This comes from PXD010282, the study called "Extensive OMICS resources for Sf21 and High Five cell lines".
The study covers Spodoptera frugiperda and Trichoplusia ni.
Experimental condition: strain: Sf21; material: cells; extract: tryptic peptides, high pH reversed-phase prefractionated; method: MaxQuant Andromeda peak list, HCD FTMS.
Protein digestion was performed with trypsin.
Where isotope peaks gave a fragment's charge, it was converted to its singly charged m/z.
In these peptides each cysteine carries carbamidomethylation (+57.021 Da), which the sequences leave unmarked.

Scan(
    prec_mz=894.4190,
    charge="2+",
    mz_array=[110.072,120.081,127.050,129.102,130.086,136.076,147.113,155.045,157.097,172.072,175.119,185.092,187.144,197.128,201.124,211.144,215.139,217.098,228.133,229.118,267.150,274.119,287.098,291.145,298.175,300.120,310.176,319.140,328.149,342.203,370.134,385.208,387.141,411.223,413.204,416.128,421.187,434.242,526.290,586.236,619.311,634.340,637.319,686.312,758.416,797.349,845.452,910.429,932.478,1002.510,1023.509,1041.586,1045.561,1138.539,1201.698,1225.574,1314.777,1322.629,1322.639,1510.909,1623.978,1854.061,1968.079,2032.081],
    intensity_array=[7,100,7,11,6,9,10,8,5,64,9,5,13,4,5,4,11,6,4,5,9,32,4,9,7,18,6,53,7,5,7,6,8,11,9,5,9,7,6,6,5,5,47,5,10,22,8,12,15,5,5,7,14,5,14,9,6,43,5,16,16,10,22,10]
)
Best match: GNFFPSDLLCPETYK
Chance of being right: 99%
Modifications: only the fixed ones | Mass error: -0.1 ppm | Explained intensity: 65% | Backbone bonds with an ion: 12 of 14 | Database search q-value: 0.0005 | Stretches of unproven order: G1-N2, P11-E12
Marked peaks: 147.113 y1, 310.176 y2, 411.223 y3, 637.319 y5, 797.349 y6, 910.429 y7, 1023.509 y8, 1138.539 y9, 1225.574 y10, 1322.629 y11, 172.072 b2, 319.140 b3, 129.102 y1-H2O, 130.086 y1-NH3, 619.311 y5-H2O, 155.045 b2-NH3, 291.145 a3, 157.097 internal PS-CO, 185.092 internal PS, 201.124 internal DL-CO, 229.118 internal DL, 274.119 internal LC, 300.120 internal PSD, 328.149 internal PET, 342.203 internal DLL, 413.204 internal PSDL, 526.290 internal PSDLL, 686.312 internal PSDLLC, 120.081 Imm-F, 136.076 Imm-Y